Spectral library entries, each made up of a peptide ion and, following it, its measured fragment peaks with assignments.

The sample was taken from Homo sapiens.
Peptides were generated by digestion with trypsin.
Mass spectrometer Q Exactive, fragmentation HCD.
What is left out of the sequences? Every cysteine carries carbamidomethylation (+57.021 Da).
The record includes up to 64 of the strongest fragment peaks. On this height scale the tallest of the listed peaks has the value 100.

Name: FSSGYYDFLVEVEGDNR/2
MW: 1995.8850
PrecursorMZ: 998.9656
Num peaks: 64
147.113 10
175.120 15 y1
201.125 8
207.115 11 a2
216.101 10
217.102 9 b2-H2O
235.108 11 b2
244.171 17
289.166 49 y2
304.134 10 b3-H2O
308.129 11 SGY internal
309.162 8
367.164 9
402.166 13
461.216 33 y4
463.224 8
494.260 10
497.210 9
514.237 17 a5
515.235 13
521.289 9
524.219 11 b5-H2O
540.221 9
542.224 9 b5
563.258 10
590.251 40 y5
662.312 10
689.328 35 y6
690.320 15
702.368 9
705.343 10
770.377 8
802.327 8 b7-H2O
818.377 83 y7
820.324 10 b7
917.447 100 y8
918.434 28
949.451 9
969.435 8
975.488 15
977.022 15
977.513 24
977.981 11
981.482 11
990.488 14
1018.991 14
1030.524 61 y9
1031.514 28
1050.511 11
1062.513 12
1078.495 13
1177.614 51 y10
1178.571 27
1232.621 13
1292.624 72 y11
1293.652 54
1294.617 16
1334.687 15
1455.657 76 y12
1457.515 11
1618.712 13 y13
1675.803 11 y14
1754.814 13
1762.739 11
Probability: 99%